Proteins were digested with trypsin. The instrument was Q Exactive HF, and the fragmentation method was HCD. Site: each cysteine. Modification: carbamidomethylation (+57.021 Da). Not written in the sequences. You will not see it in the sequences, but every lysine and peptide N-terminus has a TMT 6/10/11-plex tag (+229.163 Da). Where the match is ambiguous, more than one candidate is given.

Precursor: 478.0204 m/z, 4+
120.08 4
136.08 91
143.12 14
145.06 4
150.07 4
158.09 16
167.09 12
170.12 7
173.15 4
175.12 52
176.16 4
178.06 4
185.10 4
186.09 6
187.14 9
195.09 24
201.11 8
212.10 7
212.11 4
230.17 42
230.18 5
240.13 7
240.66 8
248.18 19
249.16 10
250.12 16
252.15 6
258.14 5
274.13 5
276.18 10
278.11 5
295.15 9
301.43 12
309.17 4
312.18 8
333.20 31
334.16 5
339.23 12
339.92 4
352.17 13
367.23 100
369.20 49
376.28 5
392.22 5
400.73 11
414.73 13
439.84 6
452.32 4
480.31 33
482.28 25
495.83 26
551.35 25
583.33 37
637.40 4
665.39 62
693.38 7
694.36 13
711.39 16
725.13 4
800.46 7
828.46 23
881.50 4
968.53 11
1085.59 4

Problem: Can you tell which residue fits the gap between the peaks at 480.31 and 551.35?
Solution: The interval measures 71.04 and matches alanine (A), residue mass 71.04.

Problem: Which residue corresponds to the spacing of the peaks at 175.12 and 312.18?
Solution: A residue mass of 137.06, that of histidine (H), matches the observed gap of 137.06.

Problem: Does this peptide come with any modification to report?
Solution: No reportable modification.

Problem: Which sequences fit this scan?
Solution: HIANYISGIQTIGHR (prob. 99%)

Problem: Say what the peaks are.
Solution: {"367.23": "b1", "136.08": "imm. Y", "665.39": "b4", "175.12": "y1", "369.20": "y3", "230.17": "whole tag", "583.33": "y5", "480.31": "b2", "333.20": "b4++", "482.28": "y4", "551.35": "b3", "195.09": "int GH", "828.46": "b5", "158.09": "y1-NH3", "250.12": "int NY-CO", "711.39": "y6", "414.73": "b5++", "352.17": "y3-NH3", "694.36": "y6-NH3", "339.23": "a1", "167.09": "int GH-CO", "968.53": "y9", "276.18": "b3++", "295.15": "y2-NH3", "312.18": "y2", "240.66": "b2++", "693.38": "y6-H2O", "240.13": "int ISG-H2O", "800.46": "a5", "186.09": "int AN", "278.11": "int NY", "258.14": "int ISG", "145.06": "int SG", "1085.59": "b8", "881.50": "y8", "637.40": "a4", "452.32": "a2", "185.10": "y3++"}

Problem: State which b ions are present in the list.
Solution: b1, b2, b3, b4, b5 and b8.

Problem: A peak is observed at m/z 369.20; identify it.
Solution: Ion y3 is the peak at m/z 369.20: the last 3 residues (GHR), charge 1+.

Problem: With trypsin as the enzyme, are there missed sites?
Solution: Missed cleavages: none.

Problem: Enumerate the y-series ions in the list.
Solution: y1, y2, y3, y4, y5, y6, y8 and y9.